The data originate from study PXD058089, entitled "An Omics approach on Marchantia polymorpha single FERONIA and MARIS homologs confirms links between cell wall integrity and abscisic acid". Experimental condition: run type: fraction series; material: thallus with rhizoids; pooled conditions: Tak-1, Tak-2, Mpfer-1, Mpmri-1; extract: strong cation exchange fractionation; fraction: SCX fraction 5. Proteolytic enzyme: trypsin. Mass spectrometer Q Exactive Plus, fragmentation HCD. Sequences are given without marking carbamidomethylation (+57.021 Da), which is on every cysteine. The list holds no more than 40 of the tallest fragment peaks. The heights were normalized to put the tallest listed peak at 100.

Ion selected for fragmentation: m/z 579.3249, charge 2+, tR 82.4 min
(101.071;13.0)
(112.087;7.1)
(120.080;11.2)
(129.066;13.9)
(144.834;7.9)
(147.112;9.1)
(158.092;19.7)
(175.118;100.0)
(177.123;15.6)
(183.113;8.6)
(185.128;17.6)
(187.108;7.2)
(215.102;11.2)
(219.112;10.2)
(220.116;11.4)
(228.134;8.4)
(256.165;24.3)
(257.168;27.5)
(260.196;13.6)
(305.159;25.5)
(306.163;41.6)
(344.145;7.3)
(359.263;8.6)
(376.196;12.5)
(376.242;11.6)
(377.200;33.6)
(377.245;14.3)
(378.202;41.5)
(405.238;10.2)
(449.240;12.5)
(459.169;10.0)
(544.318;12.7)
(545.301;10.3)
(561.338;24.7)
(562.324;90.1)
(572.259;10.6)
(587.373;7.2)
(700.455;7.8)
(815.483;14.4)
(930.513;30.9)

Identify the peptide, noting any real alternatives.
* GAVDDLDLVLK - confident, 99%

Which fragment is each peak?
930.513: y8
815.483: y7
129.066: b2
260.196: y2
101.071: a2
147.112: y1
359.263: y3
228.134: b3
700.455: y6
587.373: y5

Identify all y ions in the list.
y1, y2, y3, y5, y6, y7 and y8.

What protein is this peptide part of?
Serine decarboxylase (AXG93_1420s1010, A0A176VWP5), residues 282 to 292.

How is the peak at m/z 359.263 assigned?
The peak at m/z 359.263 comes from y3, that is, the last 3 residues (VLK), charge 1+.

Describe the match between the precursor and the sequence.
We calculate m/z 579.3243, so the error is +1.1 ppm.